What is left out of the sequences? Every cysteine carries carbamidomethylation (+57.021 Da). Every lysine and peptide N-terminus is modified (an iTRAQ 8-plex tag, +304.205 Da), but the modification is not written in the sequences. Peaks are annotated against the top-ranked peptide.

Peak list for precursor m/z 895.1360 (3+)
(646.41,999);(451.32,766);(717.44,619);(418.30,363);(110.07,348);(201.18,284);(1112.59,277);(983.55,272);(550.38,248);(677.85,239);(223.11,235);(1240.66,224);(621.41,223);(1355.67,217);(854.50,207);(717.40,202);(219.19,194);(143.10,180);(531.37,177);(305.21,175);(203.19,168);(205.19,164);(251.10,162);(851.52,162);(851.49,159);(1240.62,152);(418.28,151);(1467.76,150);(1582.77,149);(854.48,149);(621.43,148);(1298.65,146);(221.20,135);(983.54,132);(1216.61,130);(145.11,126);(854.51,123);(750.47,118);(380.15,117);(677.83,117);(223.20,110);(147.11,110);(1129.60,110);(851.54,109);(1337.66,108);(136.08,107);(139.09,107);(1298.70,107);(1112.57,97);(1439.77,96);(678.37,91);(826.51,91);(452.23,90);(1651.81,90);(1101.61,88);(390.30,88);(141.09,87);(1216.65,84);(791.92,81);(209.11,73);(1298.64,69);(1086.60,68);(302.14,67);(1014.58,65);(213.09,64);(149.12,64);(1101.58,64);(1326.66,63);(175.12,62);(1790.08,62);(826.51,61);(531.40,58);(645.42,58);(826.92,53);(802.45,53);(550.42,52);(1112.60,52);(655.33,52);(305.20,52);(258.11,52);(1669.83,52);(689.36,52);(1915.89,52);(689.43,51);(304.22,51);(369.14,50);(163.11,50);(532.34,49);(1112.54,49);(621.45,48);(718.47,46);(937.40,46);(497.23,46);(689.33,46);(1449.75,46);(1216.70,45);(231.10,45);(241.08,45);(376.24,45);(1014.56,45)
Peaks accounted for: 451.32 (y1) | 550.38 (y2) | 621.43 (y3) | 750.47 (y4) | 851.52 (y5) | 1014.58 (y6) | 1101.61 (y7) | 1216.65 (y8) | 418.30 (b1) | 531.37 (b2) | 646.41 (b3) | 717.44 (b4) | 854.50 (b5) | 983.55 (b6) | 1112.59 (b7) | 1240.66 (b8) | 677.85 (b9^2) | 1467.76 (b10) | 791.92 (b11^2) | 1669.83 (b12) | 1337.66 (b9-NH3) | 1449.75 (b10-H2O) | 1651.81 (b12-H2O) | 826.92 (b12-NH3^2) | 390.30 (a1) | 826.51 (a5) | 1439.77 (a10) | 209.11 (internal AH) | 213.09 (internal TE-H2O) | 231.10 (internal TE) | 251.10 (internal SY) | 258.11 (internal EQ) | 302.14 (internal TEA) | 110.07 (imm H) | 136.08 (imm Y) | 305.21 (intact tag)
Candidate: LLDAHEEQNIDSYTEAVK
Conf.: confident
Elemental formula: C103[13C]14H187N29[15N]2O40; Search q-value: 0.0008; Organism: Felis catus; Precursor neutral mass: 2682.386 Da; Order not fixed by the main ion series: none

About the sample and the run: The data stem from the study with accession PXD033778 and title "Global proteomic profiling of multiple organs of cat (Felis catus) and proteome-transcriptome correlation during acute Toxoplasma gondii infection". Species sampled: Felis catus. Sample conditions: time: 7 days post-infection. Digestion was done with trypsin. Data acquired on TripleTOF 5600.